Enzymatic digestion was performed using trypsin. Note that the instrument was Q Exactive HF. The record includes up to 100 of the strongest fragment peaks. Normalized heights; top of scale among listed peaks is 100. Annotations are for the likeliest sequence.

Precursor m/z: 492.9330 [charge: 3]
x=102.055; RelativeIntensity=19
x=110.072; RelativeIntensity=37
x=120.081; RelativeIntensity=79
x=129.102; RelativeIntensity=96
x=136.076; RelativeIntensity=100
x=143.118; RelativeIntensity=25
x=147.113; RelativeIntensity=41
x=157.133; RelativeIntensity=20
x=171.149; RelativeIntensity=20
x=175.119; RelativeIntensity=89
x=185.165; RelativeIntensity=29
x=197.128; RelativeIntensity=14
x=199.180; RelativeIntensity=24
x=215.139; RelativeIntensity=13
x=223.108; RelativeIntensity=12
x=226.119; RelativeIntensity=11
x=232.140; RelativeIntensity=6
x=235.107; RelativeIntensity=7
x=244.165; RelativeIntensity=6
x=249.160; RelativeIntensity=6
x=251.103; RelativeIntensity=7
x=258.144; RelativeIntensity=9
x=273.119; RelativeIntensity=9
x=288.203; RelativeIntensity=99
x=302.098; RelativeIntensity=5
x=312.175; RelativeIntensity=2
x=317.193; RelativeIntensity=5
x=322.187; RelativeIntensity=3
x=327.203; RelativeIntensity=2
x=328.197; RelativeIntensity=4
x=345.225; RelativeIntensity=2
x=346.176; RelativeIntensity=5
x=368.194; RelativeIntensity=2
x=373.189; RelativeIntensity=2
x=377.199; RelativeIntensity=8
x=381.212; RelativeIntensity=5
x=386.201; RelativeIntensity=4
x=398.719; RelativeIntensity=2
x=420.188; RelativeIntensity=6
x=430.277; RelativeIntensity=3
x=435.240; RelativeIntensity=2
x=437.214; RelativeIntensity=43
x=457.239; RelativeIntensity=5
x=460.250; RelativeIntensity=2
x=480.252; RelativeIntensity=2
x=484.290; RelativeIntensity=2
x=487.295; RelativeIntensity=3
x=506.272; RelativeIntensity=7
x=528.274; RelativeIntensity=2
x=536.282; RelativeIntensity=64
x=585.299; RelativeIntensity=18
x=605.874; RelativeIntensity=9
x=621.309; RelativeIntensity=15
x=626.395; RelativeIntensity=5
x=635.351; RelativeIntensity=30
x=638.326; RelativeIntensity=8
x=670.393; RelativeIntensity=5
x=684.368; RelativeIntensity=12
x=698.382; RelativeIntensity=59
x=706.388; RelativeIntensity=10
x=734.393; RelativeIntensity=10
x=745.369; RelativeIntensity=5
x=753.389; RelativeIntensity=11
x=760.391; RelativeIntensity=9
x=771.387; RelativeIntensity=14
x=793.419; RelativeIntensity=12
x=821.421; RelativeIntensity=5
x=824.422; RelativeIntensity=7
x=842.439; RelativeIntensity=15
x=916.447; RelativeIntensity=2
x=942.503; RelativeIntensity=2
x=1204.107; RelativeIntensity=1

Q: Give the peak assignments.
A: imm E = 102.055, imm F = 120.081, y(1) = 175.119, int(VSA) = 258.144, y(2)-NH3 = 273.119, b(3) = 328.197, b(8)-H2O(2+) = 377.199, b(8)(2+) = 386.201, y(3)-NH3 = 420.188, y(3) = 437.214, b(4) = 457.239, b(5) = 528.274, y(4) = 536.282, b(6) = 585.299, y(5) = 635.351, b(7) = 684.368, y(6) = 706.388, b(8)-H2O = 753.389, y(7) = 793.419, b(9)-H2O = 824.422, b(9) = 842.439

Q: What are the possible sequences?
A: KAQEAGVSAVVFDR
Reliability: 99%

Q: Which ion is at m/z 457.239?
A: The signal at m/z 457.239 corresponds to b(4), namely the first 4 residues (KAQE), charge 1+.

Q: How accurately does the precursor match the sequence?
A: The error is +2.7 ppm, given a calculated m/z of 492.9317.

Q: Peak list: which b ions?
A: b3, b4, b5, b6, b7, b8 and b9.

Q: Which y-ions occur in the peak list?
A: y1, y3, y4, y5, y6 and y7.